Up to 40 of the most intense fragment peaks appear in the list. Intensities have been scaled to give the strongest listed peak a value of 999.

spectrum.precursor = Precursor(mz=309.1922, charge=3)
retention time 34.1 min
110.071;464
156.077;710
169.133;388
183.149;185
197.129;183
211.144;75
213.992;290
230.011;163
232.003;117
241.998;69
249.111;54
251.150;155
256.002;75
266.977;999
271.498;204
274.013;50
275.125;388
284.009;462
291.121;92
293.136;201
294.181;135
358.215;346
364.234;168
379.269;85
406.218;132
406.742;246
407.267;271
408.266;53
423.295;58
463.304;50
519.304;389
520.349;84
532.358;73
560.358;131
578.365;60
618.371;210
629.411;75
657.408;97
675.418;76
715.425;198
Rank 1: LPPVLLHH (prob. 99%)
Theoretical neutral mass: 924.5545 Da | Precursor error: +0.3 ppm | Order not shown by the fragments: none
Fragment matches: 110.071 [H immonium], 156.077 [y1], 169.133 [int PV-CO], 183.149 [a2], 197.129 [int PV], 211.144 [b2], 251.150 [int LH], 271.498 [y7+++], 275.125 [y2-H2O], 293.136 [y2], 294.181 [int PPV], 358.215 [y6++], 364.234 [int LLH], 379.269 [a4], 406.218 [y3], 406.742 [y7++], 407.267 [b4], 423.295 [int PVLL], 463.304 [int VLLH], 519.304 [y4], 520.349 [b5], 560.358 [int PVLLH], 618.371 [y5], 657.408 [int PPVLLH], 715.425 [y6]

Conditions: Organism of origin: Homo sapiens. Peptides were fragmented with HCD.